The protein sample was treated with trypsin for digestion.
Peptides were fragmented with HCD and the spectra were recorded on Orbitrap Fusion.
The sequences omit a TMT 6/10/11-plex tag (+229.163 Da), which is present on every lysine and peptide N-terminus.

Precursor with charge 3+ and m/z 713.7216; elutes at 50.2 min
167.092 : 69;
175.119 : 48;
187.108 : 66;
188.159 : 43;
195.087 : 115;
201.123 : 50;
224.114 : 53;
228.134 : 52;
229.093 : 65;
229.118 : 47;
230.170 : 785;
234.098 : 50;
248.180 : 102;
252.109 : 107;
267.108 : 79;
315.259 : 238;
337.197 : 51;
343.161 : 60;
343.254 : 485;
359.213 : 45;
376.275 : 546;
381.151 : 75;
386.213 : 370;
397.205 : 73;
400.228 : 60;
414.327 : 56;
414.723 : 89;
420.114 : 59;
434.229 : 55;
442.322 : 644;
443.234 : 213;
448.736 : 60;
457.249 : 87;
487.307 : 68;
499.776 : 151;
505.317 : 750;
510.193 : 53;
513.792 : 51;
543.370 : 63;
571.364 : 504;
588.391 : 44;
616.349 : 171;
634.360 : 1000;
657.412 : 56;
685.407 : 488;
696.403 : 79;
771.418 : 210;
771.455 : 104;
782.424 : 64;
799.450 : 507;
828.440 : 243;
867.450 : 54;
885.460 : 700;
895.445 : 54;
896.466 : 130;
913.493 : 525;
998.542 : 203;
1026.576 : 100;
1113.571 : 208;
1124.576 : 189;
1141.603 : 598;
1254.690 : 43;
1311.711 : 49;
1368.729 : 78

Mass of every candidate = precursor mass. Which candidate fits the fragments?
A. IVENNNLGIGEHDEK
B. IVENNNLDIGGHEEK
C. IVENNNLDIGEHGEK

B, i.e. IVENNNLDIGGHEEK.

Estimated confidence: very high
Peak identities:
y1 +K	376.28
y2 +E	505.32
y3 +E	634.36
y4 +H	771.42
y4++	386.21
y5 +G	828.44
y5++	414.72
y6 +G	885.46
y6++	443.23
y7 +I	998.54
y7++	499.78
y8 +D	1113.57
b1 +I	343.25
b2 +V	442.32
b3 +E	571.36
b4 +N	685.41
b5 +N	799.45
b6 +N	913.49
b7 +L	1026.58
b8 +D	1141.60
b9 +I	1254.69
b10 +G	1311.71
b11 +G	1368.73
y2-H2O	487.31
y3-H2O	616.35
y6-H2O	867.45
y6-H2O++	434.23
b5-NH3	782.42
b6-NH3	896.47
b8-NH3	1124.58
a1	315.26
a2	414.33
a3	543.37
a4	657.41
a5	771.46
GH-CO internal	167.09
GH internal	195.09
VE-CO internal	201.12
NL internal	228.13
NN internal	229.09
VE internal	229.12
GGH internal	252.11
HE internal	267.11
VEN internal	343.16
GGHE internal	381.15
cleaved tag	230.17